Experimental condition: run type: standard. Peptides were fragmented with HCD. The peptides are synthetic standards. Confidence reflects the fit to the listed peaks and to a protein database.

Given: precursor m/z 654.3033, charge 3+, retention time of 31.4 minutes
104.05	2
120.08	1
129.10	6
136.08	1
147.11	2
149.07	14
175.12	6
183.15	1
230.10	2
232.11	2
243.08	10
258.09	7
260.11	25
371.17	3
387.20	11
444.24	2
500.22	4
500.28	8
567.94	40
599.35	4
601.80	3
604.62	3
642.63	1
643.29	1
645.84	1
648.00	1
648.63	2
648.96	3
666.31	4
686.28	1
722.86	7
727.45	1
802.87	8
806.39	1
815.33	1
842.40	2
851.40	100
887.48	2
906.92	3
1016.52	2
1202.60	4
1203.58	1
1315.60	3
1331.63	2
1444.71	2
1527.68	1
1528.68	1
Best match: MQPC[+57.0215]LEGEEC[+57.0215]KVLPDR 0.99
Modifications: carbamidomethylation on C4 and carbamidomethylation on C10 | Elemental formula: C80H133N23O28S3 | Calculated mass: 1959.8853 Da | Neutral mass: 1959.888 Da
Fragment annotation: 175.12 [y1], 387.20 [y3], 500.28 [y4], 599.35 [y5], 727.45 [y6], 887.48 [y7], 444.24 [y7(2+)], 1016.52 [y8], 601.80 [y10(2+)], 1331.63 [y11], 666.31 [y11(2+)], 1444.71 [y12], 722.86 [y12(2+)], 802.87 [y13(2+)], 851.40 [y14(2+)], 567.94 [y14(3+)], 260.11 [b2], 842.40 [y14-H2O(2+)], 906.92 [y15-NH3(2+)], 243.08 [b2-NH3], 232.11 [a2], 648.63 [p-NH3(3+)], 230.10 [int PC[+57.0215]-CO], 258.09 [int PC[+57.0215]], 371.17 [int PC[+57.0215]L], 500.22 [int PC[+57.0215]LE], 686.28 [int PC[+57.0215]LEGE], 104.05 [imm. M], 648.96 [p-NH3(3+)+i]